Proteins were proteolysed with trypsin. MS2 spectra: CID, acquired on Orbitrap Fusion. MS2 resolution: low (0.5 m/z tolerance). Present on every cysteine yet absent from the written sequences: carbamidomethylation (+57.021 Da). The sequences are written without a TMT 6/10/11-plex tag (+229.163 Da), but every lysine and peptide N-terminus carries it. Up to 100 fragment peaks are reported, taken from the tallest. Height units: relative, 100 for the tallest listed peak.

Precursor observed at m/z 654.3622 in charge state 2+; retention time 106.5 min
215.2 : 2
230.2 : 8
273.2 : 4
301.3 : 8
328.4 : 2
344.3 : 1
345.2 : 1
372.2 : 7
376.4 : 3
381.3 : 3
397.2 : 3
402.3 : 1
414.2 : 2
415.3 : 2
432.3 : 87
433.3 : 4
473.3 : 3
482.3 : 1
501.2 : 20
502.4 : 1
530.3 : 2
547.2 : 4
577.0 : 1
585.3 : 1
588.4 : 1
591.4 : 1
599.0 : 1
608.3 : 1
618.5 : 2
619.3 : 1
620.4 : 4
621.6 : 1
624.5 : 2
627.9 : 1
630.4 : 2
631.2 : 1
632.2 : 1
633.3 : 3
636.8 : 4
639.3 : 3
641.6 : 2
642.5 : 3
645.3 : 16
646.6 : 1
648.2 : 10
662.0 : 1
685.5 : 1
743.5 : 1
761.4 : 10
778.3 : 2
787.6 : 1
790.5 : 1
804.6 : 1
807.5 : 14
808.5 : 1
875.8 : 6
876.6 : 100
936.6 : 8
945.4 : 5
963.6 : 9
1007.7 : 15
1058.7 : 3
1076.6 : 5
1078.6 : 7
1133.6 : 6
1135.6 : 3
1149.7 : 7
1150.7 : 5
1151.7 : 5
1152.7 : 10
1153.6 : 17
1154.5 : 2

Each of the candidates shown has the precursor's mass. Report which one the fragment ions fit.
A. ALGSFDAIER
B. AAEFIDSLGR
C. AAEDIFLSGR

B; AAEFIDSLGR. Per candidate, the matched b and y ions number 4 for A, 15 for B and 10 for C.

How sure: 99%
Fragment annotation: 432.3 -> y4 | 547.2 -> y5 | 807.5 -> y7 | 936.6 -> y8 | 1007.7 -> y9 | 301.3 -> b1 | 372.2 -> b2 | 501.2 -> b3 | 648.2 -> b4 | 761.4 -> b5 | 876.6 -> b6 | 963.6 -> b7 | 1076.6 -> b8 | 1133.6 -> b9 | 215.2 -> y2-17 | 414.2 -> y4-18 | 642.5 -> y6-18 | 1058.7 -> b8-18 | 273.2 -> a1 | 473.3 -> a3 | 620.4 -> a4 | 645.3 -> p-18^2 | 433.3 -> y4 13C | 502.4 -> b3 13C | 808.5 -> y7 13C